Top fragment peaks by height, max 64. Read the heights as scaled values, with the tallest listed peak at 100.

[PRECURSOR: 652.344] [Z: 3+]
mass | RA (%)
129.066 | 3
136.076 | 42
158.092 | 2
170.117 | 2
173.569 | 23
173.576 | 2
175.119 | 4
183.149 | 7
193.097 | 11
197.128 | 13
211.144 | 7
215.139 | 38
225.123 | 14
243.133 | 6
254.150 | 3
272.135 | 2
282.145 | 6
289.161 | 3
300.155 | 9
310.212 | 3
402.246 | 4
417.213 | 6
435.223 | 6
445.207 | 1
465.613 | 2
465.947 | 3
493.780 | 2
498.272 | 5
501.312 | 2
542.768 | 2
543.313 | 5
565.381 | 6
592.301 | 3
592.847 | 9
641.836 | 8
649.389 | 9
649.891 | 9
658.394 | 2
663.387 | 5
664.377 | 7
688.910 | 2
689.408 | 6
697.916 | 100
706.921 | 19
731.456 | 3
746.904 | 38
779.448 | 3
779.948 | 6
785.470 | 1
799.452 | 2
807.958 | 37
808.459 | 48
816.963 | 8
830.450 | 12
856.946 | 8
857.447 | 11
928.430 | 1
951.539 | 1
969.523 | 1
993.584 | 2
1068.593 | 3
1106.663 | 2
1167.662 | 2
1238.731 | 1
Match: EIGYPLVVRPS(+79.97)YVLGGR, almost certain, 99%
Mods: phosphorylation on S11 | Molecular formula: C87H140N23O26P | Matched intensity: 76% | Cleavages seen: 12 of 16 | Order not fixed by the main ion series: E1-I2, P5-L6, P10-S11
Peak labels: y1+ (175.12), y3+ (289.16), y4+ (402.25), y5+ (501.31), y6+ (664.38), y8+ (928.43), y9++ (542.77), y10++ (592.30), y11++ (641.84), y13++ (746.90), y15++ (856.95), b2+ (243.13), b3+ (300.16), y1-NH3+ (158.09), y3-NH3+ (272.14), y8-H3PO4+ (830.45), y9-H3PO4++ (493.78), y10-H3PO4++ (543.31), y11-H3PO4++ (592.85), y12-H3PO4++ (649.39), y13-H3PO4++ (697.92), y14-H3PO4++ (779.45), y15-H3PO4++ (807.96), b2-H2O+ (225.12), b3-H2O+ (282.15), b4-H2O+ (445.21), a2+ (215.14), PL-CO internal (183.15), PL internal (211.14), PLV internal (310.21), PLVVR internal (565.38), immonium Y (136.08), y12-H3PO4++ iso1 (649.89), y15-H3PO4++ iso1 (808.46), y15++ iso1 (857.45)

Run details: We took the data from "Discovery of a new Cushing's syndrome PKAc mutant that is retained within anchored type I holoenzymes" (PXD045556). The study covers Escherichia coli and Homo sapiens. Sample conditions: material: purified recombinant PKA catalytic subunit; genotype: PKAc W196G; method: nano-LC C18, Orbitrap Fusion, HCD DDA.